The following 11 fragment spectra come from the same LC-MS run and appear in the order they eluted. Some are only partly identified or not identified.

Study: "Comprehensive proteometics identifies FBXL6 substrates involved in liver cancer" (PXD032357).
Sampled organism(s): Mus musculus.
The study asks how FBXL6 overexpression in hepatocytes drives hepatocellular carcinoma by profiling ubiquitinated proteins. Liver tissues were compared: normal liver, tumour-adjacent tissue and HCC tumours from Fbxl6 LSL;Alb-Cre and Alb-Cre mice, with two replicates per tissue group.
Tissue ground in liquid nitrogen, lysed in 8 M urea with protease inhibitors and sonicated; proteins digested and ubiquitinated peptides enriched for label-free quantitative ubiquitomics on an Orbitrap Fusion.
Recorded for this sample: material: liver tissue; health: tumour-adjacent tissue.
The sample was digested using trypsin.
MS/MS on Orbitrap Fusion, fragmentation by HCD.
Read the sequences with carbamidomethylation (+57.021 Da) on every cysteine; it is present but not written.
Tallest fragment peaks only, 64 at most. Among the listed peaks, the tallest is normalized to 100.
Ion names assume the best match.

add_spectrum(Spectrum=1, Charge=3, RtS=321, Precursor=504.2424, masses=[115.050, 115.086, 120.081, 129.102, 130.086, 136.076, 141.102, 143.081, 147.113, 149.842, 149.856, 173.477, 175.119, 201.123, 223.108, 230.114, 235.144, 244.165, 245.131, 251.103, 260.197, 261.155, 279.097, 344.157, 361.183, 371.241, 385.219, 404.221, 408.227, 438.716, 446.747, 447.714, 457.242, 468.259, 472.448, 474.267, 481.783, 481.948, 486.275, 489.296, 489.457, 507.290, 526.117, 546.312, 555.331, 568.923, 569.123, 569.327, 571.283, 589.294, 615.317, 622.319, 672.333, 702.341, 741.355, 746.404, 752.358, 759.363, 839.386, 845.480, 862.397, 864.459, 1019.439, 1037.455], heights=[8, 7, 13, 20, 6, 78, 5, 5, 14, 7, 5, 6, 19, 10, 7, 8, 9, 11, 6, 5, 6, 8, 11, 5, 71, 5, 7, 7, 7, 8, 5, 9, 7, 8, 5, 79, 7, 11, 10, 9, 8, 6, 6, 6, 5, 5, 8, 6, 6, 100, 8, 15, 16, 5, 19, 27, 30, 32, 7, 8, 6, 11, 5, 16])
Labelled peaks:
mz,ion
175.12,y1
361.18,y3
474.27,y4
589.29,y5
752.36,y6
839.39,y7
371.24,b2
615.32,b4
672.33,b5
759.36,b6
1037.46,b8
344.16,y3-NH3
457.24,y4-NH3
571.28,y5-H2O
468.26,b3-H2O
741.36,b6-H2O
1019.44,b8-H2O
223.11,int(SY-CO)
251.10,int(SY)
279.10,int(YD)
136.08,immonium Y
What it could be:
* KK[+114.0429]DEGSYDLGER, very likely, 95%
* K[+114.0429]KDEGSYDLGER, long shot, 5%
Localization is not certain.
Mass error: -0.4 ppm; Backbone bonds with an ion: 8 of 11; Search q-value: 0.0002; From protein: Syndecan-2 (Sdc2, P43407); Protein positions: 174-185; Residues whose order the peaks leave open: K1-K2, D3-E4, G10-E11

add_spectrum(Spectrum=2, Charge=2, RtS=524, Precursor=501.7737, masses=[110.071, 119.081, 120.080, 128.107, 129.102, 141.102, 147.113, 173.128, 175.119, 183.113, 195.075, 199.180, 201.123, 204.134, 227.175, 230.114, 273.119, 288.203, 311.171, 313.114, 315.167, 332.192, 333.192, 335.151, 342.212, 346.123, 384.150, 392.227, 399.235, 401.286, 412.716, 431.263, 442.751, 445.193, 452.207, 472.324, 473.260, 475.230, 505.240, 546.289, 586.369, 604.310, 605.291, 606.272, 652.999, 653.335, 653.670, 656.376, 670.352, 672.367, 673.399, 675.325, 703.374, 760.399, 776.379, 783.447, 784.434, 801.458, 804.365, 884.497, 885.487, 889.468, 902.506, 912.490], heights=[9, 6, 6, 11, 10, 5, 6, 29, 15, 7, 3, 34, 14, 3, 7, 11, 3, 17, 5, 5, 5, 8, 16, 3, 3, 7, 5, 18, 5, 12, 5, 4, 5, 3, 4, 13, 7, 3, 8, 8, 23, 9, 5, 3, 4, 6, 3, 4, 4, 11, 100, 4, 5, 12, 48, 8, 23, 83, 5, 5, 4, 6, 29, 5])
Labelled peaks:
mz,ion
147.11,y1
333.19,y2
505.24,y4
604.31,y5
703.37,y6
760.40,y7
399.24,b3
670.35,b6
129.10,y1-H2O
What it could be:
* K[+114.0429]GVVGDWK, very likely, 90%
* LITEDVQGK, long shot, 5%
Another sequence also explains some of the peaks.
Mass error: +3.4 ppm; Backbone bonds with an ion: 6 of 7; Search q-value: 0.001; From protein: Sulfotransferase (Sult3a1, Q059N0); Protein positions: 253-260; Residues whose order the peaks leave open: G5-D6
Looks chimeric with: VTQSNAILR [z=2] - y1 175.12, b2 201.12, y2 288.20, y3 401.29, y4 472.32, y5 586.37, y6 673.40, y7 801.46, y8 902.51

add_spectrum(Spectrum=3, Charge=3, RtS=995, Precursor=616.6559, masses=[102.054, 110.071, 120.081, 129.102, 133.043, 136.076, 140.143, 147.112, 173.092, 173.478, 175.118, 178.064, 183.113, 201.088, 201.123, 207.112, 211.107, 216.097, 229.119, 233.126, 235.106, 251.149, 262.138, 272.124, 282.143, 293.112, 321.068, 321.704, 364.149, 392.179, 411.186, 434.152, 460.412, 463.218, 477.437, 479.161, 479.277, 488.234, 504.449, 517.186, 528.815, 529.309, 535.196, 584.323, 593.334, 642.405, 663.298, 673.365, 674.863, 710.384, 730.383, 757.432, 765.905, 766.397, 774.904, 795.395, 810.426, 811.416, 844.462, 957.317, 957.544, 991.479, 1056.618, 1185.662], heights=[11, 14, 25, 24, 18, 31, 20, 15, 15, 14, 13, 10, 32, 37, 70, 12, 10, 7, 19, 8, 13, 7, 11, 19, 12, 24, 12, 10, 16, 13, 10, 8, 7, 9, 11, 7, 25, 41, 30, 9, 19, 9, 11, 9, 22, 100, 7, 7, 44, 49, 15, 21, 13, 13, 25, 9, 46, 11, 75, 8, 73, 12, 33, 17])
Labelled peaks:
mz,ion
175.12,y1
642.41,y4
321.70,y4^2+
757.43,y5
844.46,y6
957.54,y7
479.28,y7^2+
1056.62,y8
528.82,y8^2+
1185.66,y9
593.33,y9^2+
674.86,y10^2+
710.38,y11^2+
774.90,y12^2+
810.43,y13^2+
229.12,b2
663.30,b6
584.32,y9-H2O^2+
765.91,y12-H2O^2+
766.40,y12-NH3^2+
211.11,b2-H2O
282.14,b3-H2O
411.19,b4-H2O
102.05,a1
201.12,a2
173.09,int(AE-CO)
201.09,int(AE)
207.11,int(AY-CO)
235.11,int(AY)
272.12,int(AEA)
293.11,int(YE)
364.15,int(EAY)
392.18,int(YEV)
463.22,int(AYEV)
136.08,immonium Y
What it could be:
* EVAEAYEVLSDPK[+114.0429]KR, toss-up, 60%
* EVAEAYEVLSDPKK[+114.0429]R, long shot, 35%
Localization is not certain.
From protein: DnaJ homolog subfamily B member 4 (Dnajb4, Q9D832); Protein positions: 47-61

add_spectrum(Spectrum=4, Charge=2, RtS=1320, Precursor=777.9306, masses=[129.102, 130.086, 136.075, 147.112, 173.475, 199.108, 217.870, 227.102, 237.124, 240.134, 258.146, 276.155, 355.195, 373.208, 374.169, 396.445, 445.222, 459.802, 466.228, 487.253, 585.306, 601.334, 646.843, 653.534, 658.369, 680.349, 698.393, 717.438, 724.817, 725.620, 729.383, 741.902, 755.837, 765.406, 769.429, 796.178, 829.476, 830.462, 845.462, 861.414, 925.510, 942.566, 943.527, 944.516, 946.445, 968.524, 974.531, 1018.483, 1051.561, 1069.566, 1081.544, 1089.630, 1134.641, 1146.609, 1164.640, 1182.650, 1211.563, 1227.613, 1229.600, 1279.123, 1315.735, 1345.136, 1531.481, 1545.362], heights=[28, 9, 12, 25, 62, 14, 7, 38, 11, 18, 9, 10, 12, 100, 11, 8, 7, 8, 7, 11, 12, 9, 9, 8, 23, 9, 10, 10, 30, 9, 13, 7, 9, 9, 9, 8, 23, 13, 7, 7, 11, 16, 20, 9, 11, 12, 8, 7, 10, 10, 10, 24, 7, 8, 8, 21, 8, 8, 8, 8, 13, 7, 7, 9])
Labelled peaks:
mz,ion
147.11,y1
276.16,y2
373.21,y3
829.48,y6
942.57,y7
1089.63,y8
1315.74,y10
658.37,y10^2+
240.13,b2
466.23,b4
968.52,b7
1069.57,b8
1182.65,b9
129.10,y1-H2O
130.09,y1-NH3
258.15,y2-H2O
355.20,y3-H2O
1051.56,b8-H2O
1164.64,b9-H2O
199.11,int(PE-CO)
227.10,int(PE)
374.17,int(PEF)
487.25,int(PEFL)
What it could be:
* [-17.0265]-QKPEFLK[+114.0429]TIPEK, near certain, 99%
Mass error: +0.8 ppm; Backbone bonds with an ion: 9 of 11; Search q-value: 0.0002; From protein: Glutathione S-transferase Mu 1 (Gstm1, P10649); Protein positions: 123-134; Residues whose order the peaks leave open: Q1-K2, P3-E4

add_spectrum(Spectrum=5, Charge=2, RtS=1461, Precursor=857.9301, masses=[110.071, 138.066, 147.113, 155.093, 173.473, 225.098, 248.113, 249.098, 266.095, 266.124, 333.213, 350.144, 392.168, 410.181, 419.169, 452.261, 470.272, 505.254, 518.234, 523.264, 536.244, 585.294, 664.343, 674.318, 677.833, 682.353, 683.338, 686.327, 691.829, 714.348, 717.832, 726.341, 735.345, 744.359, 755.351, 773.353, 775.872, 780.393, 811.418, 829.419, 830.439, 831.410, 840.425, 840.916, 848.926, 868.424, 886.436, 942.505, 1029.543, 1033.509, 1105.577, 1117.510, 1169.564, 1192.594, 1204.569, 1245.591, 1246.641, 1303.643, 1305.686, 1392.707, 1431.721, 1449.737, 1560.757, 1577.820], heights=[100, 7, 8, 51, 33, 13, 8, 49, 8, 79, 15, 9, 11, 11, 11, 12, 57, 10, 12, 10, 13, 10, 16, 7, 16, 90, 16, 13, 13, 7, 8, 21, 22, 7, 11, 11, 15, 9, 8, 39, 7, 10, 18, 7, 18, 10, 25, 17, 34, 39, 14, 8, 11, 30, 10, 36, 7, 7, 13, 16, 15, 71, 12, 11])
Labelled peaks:
mz,ion
147.11,y1
333.21,y3
470.27,y4
585.29,y5
682.35,y6
829.42,y7
942.51,y8
1029.54,y9
1192.59,y10
1305.69,y11
1392.71,y12
1449.74,y13
266.12,b2
410.18,b4
523.26,b5
686.33,b6
773.35,b7
886.44,b8
1033.51,b9
1245.59,b11
691.83,b12^2+
735.35,b13^2+
452.26,y4-H2O
664.34,y6-H2O
811.42,y7-H2O
1431.72,y13-H2O
1560.76,y14-NH3
780.39,y14-H2O^2+
248.11,b2-H2O
249.10,b2-NH3
392.17,b4-H2O
505.25,b5-H2O
755.35,b7-H2O
868.42,b8-H2O
726.34,b13-H2O^2+
775.87,b14-H2O^2+
848.93,p-H2O^2+
225.10,int(HS)
350.14,int(PDH)
536.24,int(PDHSV)
110.07,immonium H
What it could be:
* HQGSLYSLFPDHSVK, near certain, 99%
Mass error: -1.1 ppm; Backbone bonds with an ion: 13 of 14; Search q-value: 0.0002; From protein: Regucalcin (Rgn, Q64374); Protein positions: 130-144; Residues whose order the peaks leave open: H1-Q2

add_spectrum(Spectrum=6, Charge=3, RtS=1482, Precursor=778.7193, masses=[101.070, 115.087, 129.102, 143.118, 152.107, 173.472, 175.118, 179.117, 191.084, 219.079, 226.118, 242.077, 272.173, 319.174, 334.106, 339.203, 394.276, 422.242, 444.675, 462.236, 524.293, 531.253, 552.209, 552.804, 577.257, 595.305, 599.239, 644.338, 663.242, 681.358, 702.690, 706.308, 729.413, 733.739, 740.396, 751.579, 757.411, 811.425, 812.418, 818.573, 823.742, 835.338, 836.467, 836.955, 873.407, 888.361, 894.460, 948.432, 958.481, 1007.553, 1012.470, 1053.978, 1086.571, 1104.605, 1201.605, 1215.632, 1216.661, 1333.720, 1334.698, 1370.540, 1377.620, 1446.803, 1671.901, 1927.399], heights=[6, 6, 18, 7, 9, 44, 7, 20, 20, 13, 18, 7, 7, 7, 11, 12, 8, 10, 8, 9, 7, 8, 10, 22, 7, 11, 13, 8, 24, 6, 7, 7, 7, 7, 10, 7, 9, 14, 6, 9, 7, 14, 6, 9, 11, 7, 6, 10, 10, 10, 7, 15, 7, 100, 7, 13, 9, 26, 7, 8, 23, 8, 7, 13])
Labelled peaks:
mz,ion
595.31,y5
1007.55,y8
1104.61,y9
552.80,y9^2+
1333.72,y11
1446.80,y12
1671.90,y14
836.47,y14^2+
219.08,b2
334.11,b3
663.24,b7
888.36,b9
129.10,y1-H2O
1215.63,y10-NH3
599.24,b7-CH4SO
1012.47,b19-NH3^2+
191.08,a2
339.20,int(PQL)
740.40,int(PGK[+114.0429]LTE)
101.07,immonium Q
What it could be:
* M[+15.9949]ADSGGQPQLTQPGK[+114.0429]LTEAFK, very likely, 85%
Mass error: +1.7 ppm; Backbone bonds with an ion: 8 of 20; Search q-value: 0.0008; From protein: Protein NDRG2 (Ndrg2, Q9QYG0); Protein positions: 288-308; Residues whose order the peaks leave open: M1-A2, S4-Q7, P8-Q9, T11-Q12, G14-L16, T17-K21

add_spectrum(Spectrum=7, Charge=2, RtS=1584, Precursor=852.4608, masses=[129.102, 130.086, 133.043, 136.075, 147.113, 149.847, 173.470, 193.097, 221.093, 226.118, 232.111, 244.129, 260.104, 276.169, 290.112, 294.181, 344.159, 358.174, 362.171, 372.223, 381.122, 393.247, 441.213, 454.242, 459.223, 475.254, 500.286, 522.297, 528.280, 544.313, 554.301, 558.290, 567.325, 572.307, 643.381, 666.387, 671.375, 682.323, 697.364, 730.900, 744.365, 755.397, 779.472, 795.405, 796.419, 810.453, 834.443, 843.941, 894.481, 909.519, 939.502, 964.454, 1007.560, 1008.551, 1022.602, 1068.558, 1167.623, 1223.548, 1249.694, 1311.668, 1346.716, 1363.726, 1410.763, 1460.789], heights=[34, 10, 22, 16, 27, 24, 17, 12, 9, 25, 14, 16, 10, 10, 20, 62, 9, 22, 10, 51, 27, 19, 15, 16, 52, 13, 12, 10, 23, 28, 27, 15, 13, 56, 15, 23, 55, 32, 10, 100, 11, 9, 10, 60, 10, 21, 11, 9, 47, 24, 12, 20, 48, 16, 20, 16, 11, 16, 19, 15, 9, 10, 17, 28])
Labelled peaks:
mz,ion
147.11,y1
294.18,y2
393.25,y3
522.30,y4
682.32,y5
795.41,y6
894.48,y7
1007.56,y8
1249.69,y9
1363.73,y10
1460.79,y11
730.90,y11^2+
244.13,b2
697.36,b5
810.45,b6
909.52,b7
1022.60,b8
1311.67,b10
1410.76,b11
129.10,y1-H2O
130.09,y1-NH3
276.17,y2-H2O
1346.72,y10-NH3
226.12,b2-H2O
843.94,p-NH3^2+
454.24,int(PNK[+114.0429])
567.33,int(PNK[+114.0429]L)
779.47,int(PNK[+114.0429]LVL)
133.04,immonium C(cam)
What it could be:
* KDPNK[+114.0429]LVLCEVFK, near certain, 99%
Mass error: -0.3 ppm; Backbone bonds with an ion: 11 of 12; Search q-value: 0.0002; From protein: Glutamine synthetase (Glul, P15105); Protein positions: 91-103; Residues whose order the peaks leave open: K1-D2

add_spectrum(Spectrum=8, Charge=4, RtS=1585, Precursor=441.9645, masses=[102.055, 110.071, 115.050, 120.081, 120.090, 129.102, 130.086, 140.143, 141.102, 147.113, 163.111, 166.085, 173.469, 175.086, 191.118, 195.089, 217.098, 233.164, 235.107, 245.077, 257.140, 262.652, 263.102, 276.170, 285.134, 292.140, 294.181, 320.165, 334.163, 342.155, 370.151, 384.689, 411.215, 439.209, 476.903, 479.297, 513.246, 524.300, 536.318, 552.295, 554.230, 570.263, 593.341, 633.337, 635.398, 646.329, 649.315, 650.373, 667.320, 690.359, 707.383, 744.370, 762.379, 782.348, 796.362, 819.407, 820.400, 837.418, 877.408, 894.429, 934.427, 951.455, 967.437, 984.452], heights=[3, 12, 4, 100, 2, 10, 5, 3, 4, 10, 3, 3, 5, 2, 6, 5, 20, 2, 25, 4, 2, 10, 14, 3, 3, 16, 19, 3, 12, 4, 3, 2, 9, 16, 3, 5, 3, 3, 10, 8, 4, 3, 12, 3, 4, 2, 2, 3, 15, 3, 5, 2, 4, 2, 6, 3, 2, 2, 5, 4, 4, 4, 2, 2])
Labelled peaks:
mz,ion
147.11,y1
294.18,y2
536.32,y3
593.34,y4
707.38,y5
951.46,y7
263.10,b2
554.23,b5
129.10,y1-H2O
130.09,y1-NH3
276.17,y2-H2O
690.36,y5-NH3
819.41,y6-NH3
934.43,y7-NH3
235.11,a2
195.09,int(GH)
245.08,int(DE)
257.14,int(HF-CO)
285.13,int(HF)
292.14,int(PGH)
342.16,int(GHF)
439.21,int(PGHF)
513.25,int(HFLD)
552.30,int(PGHFL)
667.32,int(PGHFLD)
102.06,immonium E
110.07,immonium H
120.08,immonium F
What it could be:
* FDPGHFLDENGK[+114.0429]FK, near certain, 98%
Mass error: +1.2 ppm; Backbone bonds with an ion: 8 of 13; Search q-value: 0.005; Residues whose order the peaks leave open: F1-D2, P3-H5, F6-L7, D8-E9

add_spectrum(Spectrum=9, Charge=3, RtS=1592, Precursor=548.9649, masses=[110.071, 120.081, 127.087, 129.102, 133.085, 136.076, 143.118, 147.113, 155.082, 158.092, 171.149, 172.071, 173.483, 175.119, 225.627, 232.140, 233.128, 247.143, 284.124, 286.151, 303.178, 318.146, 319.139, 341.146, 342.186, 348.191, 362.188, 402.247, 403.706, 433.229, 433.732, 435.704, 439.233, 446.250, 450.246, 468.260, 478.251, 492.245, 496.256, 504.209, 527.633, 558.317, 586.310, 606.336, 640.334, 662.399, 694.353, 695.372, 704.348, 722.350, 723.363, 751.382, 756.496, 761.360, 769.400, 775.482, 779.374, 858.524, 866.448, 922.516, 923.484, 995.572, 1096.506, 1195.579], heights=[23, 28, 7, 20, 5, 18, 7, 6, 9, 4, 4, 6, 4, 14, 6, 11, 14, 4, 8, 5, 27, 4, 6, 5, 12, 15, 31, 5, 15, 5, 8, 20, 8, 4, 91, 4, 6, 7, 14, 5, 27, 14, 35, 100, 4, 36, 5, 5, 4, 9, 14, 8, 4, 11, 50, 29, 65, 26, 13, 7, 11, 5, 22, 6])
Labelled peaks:
mz,ion
175.12,y1
402.25,y3
662.40,y5
775.48,y6
922.52,y7
342.19,b3
439.23,b4
586.31,b5
723.36,b6
362.19,b6^2+
435.70,b7^2+
492.25,b8^2+
158.09,y1-NH3
858.52,y7-CH4SO
995.57,y8-CH4SO
558.32,a5
695.37,a6
527.63,p-CH4SO^3+
110.07,immonium H
120.08,immonium F
What it could be:
* RGQPFHM[+15.9949]ILFLNR, near certain, 99%
Mass error: +0.6 ppm; Backbone bonds with an ion: 8 of 12; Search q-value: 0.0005; From protein: Protein-glutamine gamma-glutamyltransferase K (Tgm1, Q9JLF6); Protein positions: 142-154; Residues whose order the peaks leave open: R1-Q3, L9-F10, L11-N12
Looks chimeric with: KFYGPEGPYGVFAGR [z=3] - y2 232.14, y3 303.18, y4 450.25, b4 496.26, y6 606.34, b6 722.35, y7 769.40, b7 779.37, y8 866.45, b10 1096.51, b11 1195.58

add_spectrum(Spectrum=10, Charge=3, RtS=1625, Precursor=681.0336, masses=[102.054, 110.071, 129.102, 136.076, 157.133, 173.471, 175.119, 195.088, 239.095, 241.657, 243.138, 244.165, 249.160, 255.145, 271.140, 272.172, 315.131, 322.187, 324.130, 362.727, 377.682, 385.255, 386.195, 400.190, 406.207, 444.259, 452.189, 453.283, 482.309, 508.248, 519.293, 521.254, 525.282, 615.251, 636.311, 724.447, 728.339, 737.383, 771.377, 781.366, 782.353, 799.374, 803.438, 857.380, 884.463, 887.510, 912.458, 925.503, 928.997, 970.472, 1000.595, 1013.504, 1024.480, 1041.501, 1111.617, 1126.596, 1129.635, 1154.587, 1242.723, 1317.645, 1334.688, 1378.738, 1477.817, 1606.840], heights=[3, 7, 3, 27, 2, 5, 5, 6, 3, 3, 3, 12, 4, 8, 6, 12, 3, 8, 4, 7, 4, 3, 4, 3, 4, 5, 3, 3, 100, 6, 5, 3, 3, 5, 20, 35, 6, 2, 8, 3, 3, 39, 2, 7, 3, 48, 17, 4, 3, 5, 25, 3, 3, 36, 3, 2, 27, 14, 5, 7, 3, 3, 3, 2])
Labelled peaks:
mz,ion
175.12,y1
272.17,y2
385.26,y3
482.31,y4
241.66,y4^2+
724.45,y5
362.73,y5^2+
887.51,y6
444.26,y6^2+
1000.60,y7
1129.64,y8
1242.72,y9
322.19,b3
508.25,b5
636.31,b6
799.37,b7
400.19,b7^2+
912.46,b8
1041.50,b9
521.25,b9^2+
1154.59,b10
1317.65,b11
255.15,y2-NH3
1111.62,y8-H2O
781.37,b7-H2O
782.35,b7-NH3
1024.48,b9-NH3
157.13,a2
771.38,a7
884.46,a8
1013.50,a9
1126.60,a10
195.09,int(HG)
315.13,int(GEQ)
324.13,int(HGE)
406.21,int(YK[+114.0429])
452.19,int(HGEQ)
453.28,int(K[+114.0429]PL)
519.29,int(LYK[+114.0429])
102.05,immonium E
110.07,immonium H
136.08,immonium Y
What it could be:
* ALHGEQYLELYK[+114.0429]PLPR, near certain, 99%
Mass error: -0.1 ppm; Backbone bonds with an ion: 12 of 15; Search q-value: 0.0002; From protein: Peroxisomal multifunctional enzyme type 2 (Hsd17b4, P51660); Protein positions: 403-418; Residues whose order the peaks leave open: A1-H3, G4-E5

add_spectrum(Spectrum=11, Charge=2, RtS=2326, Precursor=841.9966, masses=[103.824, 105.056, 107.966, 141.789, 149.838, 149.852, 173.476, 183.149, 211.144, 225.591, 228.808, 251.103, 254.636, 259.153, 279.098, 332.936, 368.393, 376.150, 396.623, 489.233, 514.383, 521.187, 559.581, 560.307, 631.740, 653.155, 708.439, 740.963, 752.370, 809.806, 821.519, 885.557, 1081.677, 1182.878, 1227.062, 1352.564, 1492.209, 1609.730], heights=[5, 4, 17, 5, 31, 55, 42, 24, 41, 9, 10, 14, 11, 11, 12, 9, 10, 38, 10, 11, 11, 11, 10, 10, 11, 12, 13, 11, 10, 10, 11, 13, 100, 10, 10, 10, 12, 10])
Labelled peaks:
mz,ion
885.56,y7
1081.68,y9
279.10,b2
376.15,b3
489.23,b4
251.10,a2
708.44,int(PVGK[+114.0429]LV)
What it could be:
* DYPLIPVGK[+114.0429]LVLNK, toss-up, 60%
* DYPLIPVGKLVLNK[+114.0429], long shot, 30%
Localization is not certain.
From protein: Catalase (Cat, P24270); Protein positions: 307-320